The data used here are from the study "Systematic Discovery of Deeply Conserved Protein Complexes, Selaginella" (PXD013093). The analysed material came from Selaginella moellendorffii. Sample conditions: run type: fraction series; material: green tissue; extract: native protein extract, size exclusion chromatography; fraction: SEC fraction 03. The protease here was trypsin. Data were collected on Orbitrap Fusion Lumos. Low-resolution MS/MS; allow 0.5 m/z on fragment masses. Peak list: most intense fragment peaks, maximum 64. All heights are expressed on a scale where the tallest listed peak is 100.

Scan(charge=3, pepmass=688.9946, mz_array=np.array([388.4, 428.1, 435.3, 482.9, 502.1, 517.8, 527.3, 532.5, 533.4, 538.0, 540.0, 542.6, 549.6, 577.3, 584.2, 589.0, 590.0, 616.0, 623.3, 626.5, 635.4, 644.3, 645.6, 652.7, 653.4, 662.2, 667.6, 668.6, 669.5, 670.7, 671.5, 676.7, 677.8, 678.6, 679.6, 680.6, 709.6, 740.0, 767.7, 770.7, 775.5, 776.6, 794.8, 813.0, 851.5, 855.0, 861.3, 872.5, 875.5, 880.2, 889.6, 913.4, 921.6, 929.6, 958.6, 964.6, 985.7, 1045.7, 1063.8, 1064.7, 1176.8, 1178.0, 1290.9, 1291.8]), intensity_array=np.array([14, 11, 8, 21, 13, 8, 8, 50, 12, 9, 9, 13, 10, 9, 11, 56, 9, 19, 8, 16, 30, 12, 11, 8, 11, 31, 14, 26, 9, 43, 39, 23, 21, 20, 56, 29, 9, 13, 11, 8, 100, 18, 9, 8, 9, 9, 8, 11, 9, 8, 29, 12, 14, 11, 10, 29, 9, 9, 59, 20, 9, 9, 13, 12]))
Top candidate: M[Oxidation]DADLW[Dioxidation]ALVLNPENPYR, 80%
Fragment annotation: 435.3 y3 +PYR, 549.6 y4 +N, 775.5 y6 +PE, 388.4 y6²⁺, 889.6 y7 +N, 502.1 y8²⁺ +L, 851.5 b7, 964.6 b8 +L, 482.9 b8²⁺, 1063.8 b9 +V, 532.5 b9²⁺, 1176.8 b10 +L, 589.0 b10²⁺, 985.7 y8-NH3, 1045.7 b9-H2O, 776.6 y6 isotope, 1064.7 b9 isotope